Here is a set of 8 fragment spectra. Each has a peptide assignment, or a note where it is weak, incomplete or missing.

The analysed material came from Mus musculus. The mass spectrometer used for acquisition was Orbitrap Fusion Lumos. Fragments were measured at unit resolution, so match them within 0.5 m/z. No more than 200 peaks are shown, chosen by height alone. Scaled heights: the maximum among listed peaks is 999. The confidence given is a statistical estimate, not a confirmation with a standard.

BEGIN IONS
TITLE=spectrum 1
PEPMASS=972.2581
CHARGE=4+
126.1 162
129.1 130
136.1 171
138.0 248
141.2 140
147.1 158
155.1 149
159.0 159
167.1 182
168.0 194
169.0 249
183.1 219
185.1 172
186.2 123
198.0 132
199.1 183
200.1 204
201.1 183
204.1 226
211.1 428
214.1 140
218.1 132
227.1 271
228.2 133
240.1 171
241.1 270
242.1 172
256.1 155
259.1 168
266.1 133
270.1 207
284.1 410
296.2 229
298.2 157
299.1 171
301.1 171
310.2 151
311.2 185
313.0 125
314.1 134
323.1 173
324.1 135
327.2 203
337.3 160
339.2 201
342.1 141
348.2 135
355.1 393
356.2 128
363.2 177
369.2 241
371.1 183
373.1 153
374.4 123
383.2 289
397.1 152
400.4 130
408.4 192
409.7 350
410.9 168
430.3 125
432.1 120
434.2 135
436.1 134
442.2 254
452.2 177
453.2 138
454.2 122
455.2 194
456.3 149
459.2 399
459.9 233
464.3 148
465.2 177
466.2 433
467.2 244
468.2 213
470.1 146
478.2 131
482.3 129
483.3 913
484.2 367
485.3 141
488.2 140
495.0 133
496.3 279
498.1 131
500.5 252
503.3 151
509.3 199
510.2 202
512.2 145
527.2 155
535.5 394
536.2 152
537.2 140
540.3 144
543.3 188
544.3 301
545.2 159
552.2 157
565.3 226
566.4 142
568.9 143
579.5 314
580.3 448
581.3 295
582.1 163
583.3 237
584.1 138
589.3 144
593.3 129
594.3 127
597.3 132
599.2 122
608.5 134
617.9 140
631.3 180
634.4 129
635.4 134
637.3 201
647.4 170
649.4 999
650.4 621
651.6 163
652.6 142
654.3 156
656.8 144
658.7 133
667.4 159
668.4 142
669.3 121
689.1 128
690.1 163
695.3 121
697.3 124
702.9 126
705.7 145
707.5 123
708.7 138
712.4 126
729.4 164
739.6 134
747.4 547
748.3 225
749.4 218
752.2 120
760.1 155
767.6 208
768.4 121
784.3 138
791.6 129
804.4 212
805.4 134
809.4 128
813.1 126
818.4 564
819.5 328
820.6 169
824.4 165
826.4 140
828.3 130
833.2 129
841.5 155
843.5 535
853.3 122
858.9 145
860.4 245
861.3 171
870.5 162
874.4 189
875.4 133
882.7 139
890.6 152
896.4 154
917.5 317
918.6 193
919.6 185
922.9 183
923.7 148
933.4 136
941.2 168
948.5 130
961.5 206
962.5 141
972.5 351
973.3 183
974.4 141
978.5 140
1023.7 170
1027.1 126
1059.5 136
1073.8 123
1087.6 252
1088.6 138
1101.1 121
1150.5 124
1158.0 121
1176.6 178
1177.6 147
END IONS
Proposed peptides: not identified

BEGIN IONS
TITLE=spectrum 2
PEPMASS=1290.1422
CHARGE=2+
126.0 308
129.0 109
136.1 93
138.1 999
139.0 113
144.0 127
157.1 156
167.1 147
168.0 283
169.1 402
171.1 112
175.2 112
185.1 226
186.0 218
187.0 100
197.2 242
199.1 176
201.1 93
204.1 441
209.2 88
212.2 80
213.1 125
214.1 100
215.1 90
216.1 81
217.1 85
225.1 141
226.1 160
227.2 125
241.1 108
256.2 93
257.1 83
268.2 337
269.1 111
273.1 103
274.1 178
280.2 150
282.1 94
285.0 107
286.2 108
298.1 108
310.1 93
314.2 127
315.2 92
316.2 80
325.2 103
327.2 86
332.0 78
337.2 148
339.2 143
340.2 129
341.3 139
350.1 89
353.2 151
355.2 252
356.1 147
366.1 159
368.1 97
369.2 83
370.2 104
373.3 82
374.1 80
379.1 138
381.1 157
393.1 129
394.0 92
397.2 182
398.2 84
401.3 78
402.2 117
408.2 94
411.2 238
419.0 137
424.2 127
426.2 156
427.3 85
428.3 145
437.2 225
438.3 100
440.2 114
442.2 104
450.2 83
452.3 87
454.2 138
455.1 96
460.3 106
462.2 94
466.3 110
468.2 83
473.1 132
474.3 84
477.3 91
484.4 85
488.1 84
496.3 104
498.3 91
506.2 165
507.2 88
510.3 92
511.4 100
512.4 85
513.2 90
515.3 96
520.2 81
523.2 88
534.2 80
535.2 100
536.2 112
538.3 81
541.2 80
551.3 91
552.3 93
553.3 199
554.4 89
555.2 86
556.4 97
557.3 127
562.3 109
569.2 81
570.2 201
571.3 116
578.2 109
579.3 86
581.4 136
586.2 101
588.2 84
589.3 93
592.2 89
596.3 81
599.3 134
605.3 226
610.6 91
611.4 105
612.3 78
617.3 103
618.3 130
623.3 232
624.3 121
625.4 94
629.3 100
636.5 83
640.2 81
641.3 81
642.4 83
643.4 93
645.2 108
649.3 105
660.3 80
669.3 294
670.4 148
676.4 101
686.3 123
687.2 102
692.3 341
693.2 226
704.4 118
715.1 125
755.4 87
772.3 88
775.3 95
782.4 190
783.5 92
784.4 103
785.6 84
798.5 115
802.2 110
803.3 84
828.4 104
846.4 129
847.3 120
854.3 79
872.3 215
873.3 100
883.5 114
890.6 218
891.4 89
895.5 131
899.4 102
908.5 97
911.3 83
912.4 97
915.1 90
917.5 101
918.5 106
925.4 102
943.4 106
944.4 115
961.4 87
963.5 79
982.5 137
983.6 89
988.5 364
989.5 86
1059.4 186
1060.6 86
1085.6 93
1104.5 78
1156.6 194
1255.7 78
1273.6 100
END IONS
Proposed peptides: no confident match

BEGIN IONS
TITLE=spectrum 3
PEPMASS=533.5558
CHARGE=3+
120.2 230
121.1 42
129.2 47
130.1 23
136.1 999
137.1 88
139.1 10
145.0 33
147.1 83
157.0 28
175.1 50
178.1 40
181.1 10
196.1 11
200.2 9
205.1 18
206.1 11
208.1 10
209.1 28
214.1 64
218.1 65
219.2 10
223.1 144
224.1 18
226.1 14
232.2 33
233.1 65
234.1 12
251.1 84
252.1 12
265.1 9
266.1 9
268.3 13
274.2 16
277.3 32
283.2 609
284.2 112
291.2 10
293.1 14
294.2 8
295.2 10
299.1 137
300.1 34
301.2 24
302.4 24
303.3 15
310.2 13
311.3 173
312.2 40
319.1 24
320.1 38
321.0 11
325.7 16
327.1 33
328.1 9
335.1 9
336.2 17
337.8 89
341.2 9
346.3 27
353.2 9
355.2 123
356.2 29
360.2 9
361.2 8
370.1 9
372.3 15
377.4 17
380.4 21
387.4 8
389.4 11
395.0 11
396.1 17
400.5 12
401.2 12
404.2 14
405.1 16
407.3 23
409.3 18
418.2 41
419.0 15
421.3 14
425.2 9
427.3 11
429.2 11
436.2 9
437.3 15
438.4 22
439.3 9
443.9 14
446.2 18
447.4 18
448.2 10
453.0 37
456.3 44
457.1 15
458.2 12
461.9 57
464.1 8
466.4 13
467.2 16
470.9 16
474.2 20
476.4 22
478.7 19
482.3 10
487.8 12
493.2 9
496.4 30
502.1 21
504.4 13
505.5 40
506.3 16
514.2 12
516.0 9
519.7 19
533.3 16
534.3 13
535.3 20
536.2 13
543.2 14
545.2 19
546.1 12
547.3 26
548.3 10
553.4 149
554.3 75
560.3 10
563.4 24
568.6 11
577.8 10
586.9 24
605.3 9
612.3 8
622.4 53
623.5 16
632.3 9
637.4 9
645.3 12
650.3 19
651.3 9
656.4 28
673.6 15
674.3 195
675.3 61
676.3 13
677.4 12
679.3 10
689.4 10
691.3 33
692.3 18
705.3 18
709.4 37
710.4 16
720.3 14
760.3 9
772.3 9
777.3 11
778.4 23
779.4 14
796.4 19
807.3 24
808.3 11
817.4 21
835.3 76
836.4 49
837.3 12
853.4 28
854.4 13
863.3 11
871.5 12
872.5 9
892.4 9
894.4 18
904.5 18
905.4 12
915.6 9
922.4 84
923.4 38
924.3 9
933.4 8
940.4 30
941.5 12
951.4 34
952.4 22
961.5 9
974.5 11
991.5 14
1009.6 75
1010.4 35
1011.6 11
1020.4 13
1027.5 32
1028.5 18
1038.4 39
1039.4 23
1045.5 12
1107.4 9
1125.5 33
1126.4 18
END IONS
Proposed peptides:
  FYYSSGSSS(+79.97)PTHAK (0.60)
  FYYSSGSS(+79.97)SPTHAK (0.30)
  FYYSSGS(+79.97)SSPTHAK (0.05)
The peaks do not settle the modification site.
Source protein: Claudin-11 (Cldn11, Q60771)
Fragment annotation for the first candidate:
  120.2 imm. F
  129.2 y(1)-18
  136.1 imm. Y
  147.1 y(1)
  218.1 y(2)
  283.2 a(2)
  299.1 y(8)^3
  311.3 b(2)
  355.2 y(3)
  356.2 y(3) 13C
  456.3 y(4)
  457.1 y(4) 13C
  474.2 b(3)
  476.4 y(9)^2
  553.4 y(5)
  622.4 y(6)-98
  623.5 y(6)-98 13C
  691.3 b(12)^2
  709.4 y(7)-98
  710.4 y(7)-98 13C
  807.3 y(7)
  808.3 y(7) 13C
  853.4 y(9)-98
  854.4 y(9)-98 13C
  940.4 y(10)-98
  941.5 y(10)-98 13C
  951.4 y(9)
  952.4 y(9) 13C
  1027.5 y(11)-98
  1028.5 y(11)-98 13C
  1038.4 y(10)
  1039.4 y(10) 13C
  1125.5 y(11)
  1126.4 y(11) 13C

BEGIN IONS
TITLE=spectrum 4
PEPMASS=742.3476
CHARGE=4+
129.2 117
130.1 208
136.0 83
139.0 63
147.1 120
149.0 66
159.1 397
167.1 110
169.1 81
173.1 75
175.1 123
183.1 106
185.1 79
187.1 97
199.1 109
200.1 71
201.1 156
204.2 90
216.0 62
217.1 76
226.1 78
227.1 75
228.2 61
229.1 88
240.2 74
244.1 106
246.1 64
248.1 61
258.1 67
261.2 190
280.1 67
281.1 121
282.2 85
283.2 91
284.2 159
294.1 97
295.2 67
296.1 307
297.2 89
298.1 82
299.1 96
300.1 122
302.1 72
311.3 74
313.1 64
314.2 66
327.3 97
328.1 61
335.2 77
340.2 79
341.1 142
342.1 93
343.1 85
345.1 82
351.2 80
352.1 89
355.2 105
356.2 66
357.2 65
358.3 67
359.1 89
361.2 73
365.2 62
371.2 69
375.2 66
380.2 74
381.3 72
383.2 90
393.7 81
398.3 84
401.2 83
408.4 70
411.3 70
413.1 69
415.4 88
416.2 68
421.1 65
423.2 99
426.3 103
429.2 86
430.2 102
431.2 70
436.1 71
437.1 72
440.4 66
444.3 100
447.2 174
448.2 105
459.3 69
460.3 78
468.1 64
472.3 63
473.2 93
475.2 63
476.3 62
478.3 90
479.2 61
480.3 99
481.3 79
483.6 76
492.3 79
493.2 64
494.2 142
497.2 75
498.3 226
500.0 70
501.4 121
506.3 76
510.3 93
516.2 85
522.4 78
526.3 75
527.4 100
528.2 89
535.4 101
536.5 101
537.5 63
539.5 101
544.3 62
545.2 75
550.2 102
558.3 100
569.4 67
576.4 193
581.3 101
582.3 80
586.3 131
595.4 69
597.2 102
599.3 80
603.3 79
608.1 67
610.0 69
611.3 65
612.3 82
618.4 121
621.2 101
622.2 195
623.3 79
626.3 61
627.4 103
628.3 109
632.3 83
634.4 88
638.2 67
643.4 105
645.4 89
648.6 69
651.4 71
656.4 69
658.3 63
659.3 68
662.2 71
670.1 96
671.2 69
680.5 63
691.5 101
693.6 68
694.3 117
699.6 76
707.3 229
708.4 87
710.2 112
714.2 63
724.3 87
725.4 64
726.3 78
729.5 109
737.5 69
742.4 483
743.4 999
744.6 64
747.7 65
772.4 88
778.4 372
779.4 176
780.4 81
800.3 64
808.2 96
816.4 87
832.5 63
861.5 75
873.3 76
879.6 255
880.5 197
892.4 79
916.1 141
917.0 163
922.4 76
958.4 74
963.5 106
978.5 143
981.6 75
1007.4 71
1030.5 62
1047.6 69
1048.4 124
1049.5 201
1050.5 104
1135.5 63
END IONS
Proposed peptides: not identified

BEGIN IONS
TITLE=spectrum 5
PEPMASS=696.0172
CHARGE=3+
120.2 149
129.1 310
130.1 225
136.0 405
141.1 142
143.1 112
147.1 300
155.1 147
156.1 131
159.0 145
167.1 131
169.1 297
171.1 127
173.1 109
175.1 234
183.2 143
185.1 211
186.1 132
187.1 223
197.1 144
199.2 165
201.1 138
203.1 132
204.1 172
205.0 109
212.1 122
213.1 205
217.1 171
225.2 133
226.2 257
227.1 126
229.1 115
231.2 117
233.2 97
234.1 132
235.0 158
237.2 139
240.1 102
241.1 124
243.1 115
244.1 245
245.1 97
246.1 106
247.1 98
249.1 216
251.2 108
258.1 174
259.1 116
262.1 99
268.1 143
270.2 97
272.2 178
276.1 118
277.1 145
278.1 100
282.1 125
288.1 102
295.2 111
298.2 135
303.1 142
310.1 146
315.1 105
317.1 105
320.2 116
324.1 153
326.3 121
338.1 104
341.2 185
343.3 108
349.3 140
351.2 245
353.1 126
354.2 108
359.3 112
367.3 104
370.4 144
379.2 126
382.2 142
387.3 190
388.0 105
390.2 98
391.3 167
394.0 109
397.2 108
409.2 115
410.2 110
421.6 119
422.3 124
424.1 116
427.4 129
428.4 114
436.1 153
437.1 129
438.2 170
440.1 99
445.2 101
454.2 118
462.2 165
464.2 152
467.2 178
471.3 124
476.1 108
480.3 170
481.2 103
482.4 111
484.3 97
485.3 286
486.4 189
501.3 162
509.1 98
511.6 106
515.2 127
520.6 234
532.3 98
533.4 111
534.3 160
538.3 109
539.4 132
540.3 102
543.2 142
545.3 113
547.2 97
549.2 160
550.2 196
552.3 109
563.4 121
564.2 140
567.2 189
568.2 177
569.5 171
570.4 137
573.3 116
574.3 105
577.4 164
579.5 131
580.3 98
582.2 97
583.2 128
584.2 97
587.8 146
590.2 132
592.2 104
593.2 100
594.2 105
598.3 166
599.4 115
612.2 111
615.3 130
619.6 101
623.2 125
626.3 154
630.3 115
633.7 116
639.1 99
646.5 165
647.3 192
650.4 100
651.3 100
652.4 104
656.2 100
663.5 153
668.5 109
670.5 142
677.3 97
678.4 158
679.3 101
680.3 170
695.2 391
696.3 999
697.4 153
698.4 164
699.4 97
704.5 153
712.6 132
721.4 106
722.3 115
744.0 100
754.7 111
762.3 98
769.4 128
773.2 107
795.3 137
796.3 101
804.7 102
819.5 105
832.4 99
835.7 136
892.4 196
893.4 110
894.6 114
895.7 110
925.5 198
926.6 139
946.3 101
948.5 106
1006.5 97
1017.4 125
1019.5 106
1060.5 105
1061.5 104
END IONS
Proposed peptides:
  HSTQIHS(+79.97)PVAIIELEFGK (0.99)
PTMs: phosphorylation on S7; Chemical formula: C91H145N24O30P; Source protein: COMM domain-containing protein 1 (Commd1, Q8K4M5)
Fragment annotation:
  120.2 imm. F
  147.1 y(1)
  197.1 a(2)
  204.1 y(2)
  225.2 b(2)
  298.2 a(3)
  351.2 y(3)
  454.2 b(4)
  480.3 y(4)
  534.3 b(9)^2
  626.3 b(11)^2
  663.5 p-98^3
  722.3 y(6)
  948.5 y(8)
  1019.5 y(9)

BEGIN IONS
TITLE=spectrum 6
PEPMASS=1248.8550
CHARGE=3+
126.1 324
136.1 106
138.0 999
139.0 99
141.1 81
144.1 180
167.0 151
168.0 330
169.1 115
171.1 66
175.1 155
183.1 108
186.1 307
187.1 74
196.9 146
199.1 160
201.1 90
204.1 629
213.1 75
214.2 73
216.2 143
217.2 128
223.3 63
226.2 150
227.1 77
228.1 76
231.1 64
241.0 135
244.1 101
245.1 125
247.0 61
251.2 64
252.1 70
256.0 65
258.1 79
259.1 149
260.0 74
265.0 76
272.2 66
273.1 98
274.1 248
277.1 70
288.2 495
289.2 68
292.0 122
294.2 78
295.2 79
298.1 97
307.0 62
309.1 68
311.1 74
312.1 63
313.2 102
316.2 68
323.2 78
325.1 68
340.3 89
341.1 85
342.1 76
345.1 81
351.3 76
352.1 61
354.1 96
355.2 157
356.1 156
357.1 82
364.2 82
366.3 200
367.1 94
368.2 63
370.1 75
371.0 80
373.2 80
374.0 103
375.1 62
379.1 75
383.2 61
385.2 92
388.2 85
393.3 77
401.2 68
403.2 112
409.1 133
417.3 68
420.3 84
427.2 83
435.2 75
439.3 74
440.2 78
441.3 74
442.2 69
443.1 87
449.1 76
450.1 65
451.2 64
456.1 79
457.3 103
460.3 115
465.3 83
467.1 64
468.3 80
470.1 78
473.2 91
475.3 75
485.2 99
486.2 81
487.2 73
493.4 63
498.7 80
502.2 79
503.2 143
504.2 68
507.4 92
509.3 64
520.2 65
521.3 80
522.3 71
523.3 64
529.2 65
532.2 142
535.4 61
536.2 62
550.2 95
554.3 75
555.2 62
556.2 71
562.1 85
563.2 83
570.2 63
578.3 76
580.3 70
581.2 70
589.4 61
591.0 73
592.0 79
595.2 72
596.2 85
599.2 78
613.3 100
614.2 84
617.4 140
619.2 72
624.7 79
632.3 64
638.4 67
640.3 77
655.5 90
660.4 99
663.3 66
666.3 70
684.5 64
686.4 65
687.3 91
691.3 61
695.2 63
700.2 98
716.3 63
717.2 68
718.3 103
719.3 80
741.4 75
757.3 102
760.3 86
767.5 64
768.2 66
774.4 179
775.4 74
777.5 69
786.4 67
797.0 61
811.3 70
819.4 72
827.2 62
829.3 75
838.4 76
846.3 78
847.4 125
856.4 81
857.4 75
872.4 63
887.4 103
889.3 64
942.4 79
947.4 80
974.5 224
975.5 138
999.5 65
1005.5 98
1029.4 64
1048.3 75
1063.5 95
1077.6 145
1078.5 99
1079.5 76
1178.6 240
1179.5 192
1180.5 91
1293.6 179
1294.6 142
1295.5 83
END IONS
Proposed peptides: unknown

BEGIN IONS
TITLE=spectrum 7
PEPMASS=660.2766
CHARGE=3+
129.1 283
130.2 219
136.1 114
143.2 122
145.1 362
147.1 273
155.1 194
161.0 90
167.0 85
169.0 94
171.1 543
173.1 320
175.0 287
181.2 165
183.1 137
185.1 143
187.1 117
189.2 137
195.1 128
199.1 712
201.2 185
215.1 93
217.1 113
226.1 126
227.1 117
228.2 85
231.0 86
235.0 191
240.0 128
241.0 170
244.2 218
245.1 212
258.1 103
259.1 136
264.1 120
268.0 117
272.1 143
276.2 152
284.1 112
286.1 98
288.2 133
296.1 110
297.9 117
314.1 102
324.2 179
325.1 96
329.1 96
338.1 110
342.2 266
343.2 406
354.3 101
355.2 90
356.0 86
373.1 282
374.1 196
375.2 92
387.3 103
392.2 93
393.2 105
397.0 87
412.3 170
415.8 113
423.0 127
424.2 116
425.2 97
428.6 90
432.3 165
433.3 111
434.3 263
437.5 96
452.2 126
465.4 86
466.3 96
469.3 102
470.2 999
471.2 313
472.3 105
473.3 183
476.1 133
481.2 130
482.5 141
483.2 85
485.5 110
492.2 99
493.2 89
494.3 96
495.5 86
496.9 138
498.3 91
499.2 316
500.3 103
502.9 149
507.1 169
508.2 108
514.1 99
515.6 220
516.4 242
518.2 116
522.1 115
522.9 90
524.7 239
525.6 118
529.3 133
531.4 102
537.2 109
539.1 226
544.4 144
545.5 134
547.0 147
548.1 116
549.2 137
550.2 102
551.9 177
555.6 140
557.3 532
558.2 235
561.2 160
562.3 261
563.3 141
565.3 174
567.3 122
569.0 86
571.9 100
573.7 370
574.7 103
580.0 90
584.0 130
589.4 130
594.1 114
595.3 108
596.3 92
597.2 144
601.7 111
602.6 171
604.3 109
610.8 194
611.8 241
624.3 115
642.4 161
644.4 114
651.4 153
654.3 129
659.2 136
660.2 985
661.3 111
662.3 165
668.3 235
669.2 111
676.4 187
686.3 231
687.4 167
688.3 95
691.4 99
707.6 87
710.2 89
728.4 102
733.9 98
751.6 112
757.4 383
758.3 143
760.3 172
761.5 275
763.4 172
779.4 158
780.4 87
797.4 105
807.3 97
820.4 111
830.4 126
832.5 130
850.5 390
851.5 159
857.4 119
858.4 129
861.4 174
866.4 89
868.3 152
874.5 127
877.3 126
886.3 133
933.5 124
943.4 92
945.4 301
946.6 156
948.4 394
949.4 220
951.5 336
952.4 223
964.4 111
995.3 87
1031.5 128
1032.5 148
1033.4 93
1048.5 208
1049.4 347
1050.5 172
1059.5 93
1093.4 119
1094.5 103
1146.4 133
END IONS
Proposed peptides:
  TPS(+79.97)PKEEDEEAESPPEK (0.85)
  T(+79.97)PSPKEEDEEAESPPEK (0.15)
The peaks do not settle the modification site.
PTMs: phosphorylation on S3; Chemical formula: C79H124N19O38P; Source protein: Nuclear ubiquitous casein and cyclin-dependent kinase substrate 1 (Nucks1, Q80XU3)
Fragment annotation for the first candidate:
  147.1 y(1)
  171.1 a(2)
  199.1 b(2)
  276.2 y(2)
  338.1 a(3)
  470.2 y(4)
  471.2 y(4) 13C
  557.3 y(5)
  558.2 y(5) 13C
  611.8 b(10)^2
  757.4 y(7)
  758.3 y(7) 13C
  886.3 y(8)
  964.4 b(8)
  1093.4 b(9)
  1094.5 b(9) 13C

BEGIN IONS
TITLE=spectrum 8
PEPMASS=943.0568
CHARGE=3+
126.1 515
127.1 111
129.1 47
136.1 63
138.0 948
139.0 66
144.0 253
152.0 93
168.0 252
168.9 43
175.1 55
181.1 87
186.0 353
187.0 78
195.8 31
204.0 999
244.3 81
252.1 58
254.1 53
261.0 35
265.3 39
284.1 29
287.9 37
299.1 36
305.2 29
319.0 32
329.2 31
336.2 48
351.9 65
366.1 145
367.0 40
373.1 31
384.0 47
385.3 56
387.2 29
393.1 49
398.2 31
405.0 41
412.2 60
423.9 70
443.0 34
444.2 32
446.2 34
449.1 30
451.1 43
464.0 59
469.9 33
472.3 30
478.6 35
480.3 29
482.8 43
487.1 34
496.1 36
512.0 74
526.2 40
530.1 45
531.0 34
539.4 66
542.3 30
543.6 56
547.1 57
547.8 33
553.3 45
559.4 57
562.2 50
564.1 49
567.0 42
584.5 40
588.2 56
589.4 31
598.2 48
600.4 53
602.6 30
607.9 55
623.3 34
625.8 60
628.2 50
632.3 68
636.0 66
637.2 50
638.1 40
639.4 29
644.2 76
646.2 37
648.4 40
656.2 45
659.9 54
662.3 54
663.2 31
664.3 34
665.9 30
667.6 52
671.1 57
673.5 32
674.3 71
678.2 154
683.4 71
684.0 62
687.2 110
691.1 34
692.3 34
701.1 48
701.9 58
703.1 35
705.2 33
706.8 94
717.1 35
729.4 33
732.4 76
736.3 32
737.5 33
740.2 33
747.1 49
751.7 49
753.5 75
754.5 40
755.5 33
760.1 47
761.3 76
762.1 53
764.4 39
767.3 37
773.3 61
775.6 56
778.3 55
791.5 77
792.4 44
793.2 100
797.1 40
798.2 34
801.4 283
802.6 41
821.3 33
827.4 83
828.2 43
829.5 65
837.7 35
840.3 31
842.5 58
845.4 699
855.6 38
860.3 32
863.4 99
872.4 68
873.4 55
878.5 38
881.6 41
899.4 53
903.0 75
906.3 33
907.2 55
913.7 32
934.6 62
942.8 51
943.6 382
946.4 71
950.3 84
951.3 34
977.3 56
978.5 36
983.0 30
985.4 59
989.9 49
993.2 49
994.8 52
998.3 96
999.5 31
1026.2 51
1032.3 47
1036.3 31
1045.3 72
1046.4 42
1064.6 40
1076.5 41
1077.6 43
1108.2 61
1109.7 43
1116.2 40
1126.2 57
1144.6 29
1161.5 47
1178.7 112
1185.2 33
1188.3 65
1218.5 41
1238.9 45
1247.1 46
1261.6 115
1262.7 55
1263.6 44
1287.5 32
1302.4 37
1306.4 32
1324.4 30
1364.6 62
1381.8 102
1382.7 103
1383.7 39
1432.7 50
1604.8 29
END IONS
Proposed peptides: unknown